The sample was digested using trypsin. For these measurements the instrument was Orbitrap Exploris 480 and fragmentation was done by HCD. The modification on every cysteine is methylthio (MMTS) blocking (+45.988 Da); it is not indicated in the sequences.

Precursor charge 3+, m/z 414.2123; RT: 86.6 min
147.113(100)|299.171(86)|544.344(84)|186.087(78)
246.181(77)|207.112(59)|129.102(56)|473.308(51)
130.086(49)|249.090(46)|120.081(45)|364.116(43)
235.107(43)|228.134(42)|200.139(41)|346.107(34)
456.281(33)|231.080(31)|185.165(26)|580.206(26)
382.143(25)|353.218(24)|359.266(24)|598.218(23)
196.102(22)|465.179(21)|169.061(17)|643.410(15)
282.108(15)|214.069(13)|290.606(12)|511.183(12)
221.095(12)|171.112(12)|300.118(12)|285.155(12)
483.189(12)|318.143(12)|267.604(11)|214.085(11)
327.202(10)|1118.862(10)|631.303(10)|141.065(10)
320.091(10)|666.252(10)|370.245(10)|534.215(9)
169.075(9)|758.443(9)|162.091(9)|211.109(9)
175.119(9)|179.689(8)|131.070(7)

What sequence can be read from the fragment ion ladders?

The precursor ion at m/z 414.2123 carries charge 3+, so its neutral mass is 1239.615 Da.

Here is the y series, read from the C-terminus and starting from water plus a proton (19.018):
y1 147.113: +128.095 = K
y2 246.181: +99.068 = V
y3 359.266: +113.085 = L/I
y4 473.308: +114.042 = N
y5 544.344: +71.036 = A
y6 643.410: +99.066 = V
y7 758.443: +115.033 = D
MH+ - last y ion: 482.18 = a gap (residues unknown)

b series from the N-terminal end, starting value H+ (1.007):
b2 235.107: +234.100 = possibly A + Y, or F + S, or H + P
b3 382.143: +147.036 = M(+15.99)
b4 483.189: +101.046 = T
b5 598.218: +115.029 = D

So far the sequence reads {234.100}M[+15.9949]TDVANLVK, with masses in place of the unread parts. Mass does not tell L from I, so L stands for either.

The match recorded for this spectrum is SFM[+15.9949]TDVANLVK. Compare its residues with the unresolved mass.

234.100 = SF (calculated 234.100)
Total: 1239.617 Da calculated, 1239.615 Da from the precursor.

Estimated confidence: 99%
Interpreted peaks:
120.081	immonium F
129.102	y1-H2O
130.086	y1-NH3
147.113	y1
171.112	internal VA
186.087	internal AN
200.139	internal NL-CO
207.112	a2
221.095	internal M[+15.9949]T-CO
228.134	internal NL
231.080	internal M[+15.9949]T-H2O
235.107	b2
246.181	y2
249.090	internal M[+15.9949]T
285.155	internal VAN
299.171	internal ANL
318.143	b3-CH4SO
327.202	internal NLV
346.107	internal M[+15.9949]TD-H2O
359.266	y3
364.116	internal M[+15.9949]TD
382.143	b3
456.281	y4-NH3
465.179	b4-H2O
473.308	y4
483.189	b4
511.183	internal FM[+15.9949]TD
534.215	b5-CH4SO
544.344	y5
580.206	b5-H2O
598.218	b5
643.410	y6
758.443	y7